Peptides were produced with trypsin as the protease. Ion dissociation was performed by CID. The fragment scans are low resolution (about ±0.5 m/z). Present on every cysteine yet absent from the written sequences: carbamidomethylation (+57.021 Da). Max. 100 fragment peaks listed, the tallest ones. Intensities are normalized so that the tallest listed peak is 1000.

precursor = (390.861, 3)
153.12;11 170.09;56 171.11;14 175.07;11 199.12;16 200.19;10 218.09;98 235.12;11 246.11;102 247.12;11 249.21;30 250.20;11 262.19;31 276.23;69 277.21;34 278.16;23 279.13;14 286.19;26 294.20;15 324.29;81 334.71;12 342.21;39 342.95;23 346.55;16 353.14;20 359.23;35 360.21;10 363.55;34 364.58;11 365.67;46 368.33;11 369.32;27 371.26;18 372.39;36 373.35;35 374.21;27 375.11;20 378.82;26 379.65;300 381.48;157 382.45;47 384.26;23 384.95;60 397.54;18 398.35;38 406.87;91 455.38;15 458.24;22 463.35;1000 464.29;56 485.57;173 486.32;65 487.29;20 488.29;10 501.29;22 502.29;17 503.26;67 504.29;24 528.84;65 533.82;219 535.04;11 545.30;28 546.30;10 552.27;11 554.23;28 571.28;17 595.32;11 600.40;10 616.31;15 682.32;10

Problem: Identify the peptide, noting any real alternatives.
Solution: NMLQIGHDSR - almost certain

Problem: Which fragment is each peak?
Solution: 262.19 is y2; 286.19 is y5^2; 406.87 is y7^2; 463.35 is y8^2; 528.84 is y9^2; 246.11 is b2; 218.09 is a2